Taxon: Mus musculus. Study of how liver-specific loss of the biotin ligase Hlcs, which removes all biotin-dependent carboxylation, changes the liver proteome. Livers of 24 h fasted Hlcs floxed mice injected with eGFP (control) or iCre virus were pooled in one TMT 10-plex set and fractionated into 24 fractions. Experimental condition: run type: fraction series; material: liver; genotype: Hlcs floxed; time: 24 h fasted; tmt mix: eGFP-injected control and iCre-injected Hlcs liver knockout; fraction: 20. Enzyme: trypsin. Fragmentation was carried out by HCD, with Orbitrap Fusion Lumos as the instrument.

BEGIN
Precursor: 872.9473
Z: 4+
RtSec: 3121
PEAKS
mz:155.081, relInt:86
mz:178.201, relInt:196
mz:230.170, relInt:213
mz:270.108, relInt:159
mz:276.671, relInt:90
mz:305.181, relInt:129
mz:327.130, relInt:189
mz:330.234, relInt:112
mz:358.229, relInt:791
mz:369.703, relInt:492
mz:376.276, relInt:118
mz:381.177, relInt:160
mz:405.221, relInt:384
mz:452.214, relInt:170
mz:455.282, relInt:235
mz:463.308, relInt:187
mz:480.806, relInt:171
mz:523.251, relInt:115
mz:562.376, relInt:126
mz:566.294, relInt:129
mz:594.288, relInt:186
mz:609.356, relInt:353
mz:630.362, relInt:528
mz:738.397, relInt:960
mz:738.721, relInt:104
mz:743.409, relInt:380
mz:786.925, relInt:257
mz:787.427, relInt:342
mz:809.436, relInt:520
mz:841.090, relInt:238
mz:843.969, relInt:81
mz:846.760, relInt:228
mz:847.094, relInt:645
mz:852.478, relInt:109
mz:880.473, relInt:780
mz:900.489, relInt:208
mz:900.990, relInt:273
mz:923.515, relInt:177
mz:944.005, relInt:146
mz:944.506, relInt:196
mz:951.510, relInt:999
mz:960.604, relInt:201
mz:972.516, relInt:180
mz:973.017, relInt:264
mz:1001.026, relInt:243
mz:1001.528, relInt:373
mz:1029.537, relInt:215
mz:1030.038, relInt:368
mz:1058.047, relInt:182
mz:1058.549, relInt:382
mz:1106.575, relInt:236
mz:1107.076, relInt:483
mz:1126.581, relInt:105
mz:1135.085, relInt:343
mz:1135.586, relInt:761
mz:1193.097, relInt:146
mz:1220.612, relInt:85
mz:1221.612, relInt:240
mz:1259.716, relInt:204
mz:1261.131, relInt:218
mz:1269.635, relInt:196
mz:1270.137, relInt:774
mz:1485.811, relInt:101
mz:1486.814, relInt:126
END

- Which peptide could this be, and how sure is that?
  (+229.16)-GAPPGEAAAPGDGPGGGGSGGLSPEPSDRELVSK(+229.16), probability 99%

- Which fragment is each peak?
  int(PG) 155.08 | cleaved tag 230.17 | int(PGD) 270.11 | int(PGDG) 327.13 | a2+ 330.23 | b2+ 358.23 | y1+ 376.28 | int(PPGE) 381.18 | int(PPGEA) 452.21 | b3+ 455.28 | y2+ 463.31 | y6++ 480.81 | int(PPGEAA) 523.25 | y3+ 562.38 | b5+ 609.36 | y9++ 630.36 | b6+ 738.40 | y11++ 743.41 | y12++ 786.93 | y12++ iso1 787.43 | b7+ 809.44 | y25+++ 846.76 | y25+++ iso1 847.09 | a8+ 852.48 | b8+ 880.47 | y15++ 900.49 | y15++ iso1 900.99 | a9+ 923.52 | y16++ 944.01 | y16++ iso1 944.51 | b9+ 951.51 | y6+ 960.60 | y17++ 972.52 | y17++ iso1 973.02 | y18++ 1001.03 | y18++ iso1 1001.53 | y19++ 1029.54 | y19++ iso1 1030.04 | y20++ 1058.05 | y20++ iso1 1058.55 | y21++ 1106.58 | y21++ iso1 1107.08 | y22-NH3++ 1126.58 | y22++ 1135.09 | y22++ iso1 1135.59 | b12+ 1220.61 | y9+ 1259.72 | y25-NH3++ 1261.13 | y25++ 1269.64 | y11+ 1485.81 | y11+ iso1 1486.81

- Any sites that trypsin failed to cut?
  n = 1; after R29.

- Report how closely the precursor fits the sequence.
  The m/z calculates to 872.9469, so the error is +0.5 ppm.

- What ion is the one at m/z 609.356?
  m/z 609.356 is b5+: the first 5 residues (GAPPG), charge 1+.

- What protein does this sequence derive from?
  Starch-binding domain-containing protein 1 (Stbd1, Q8C7E7), residues 42 to 75.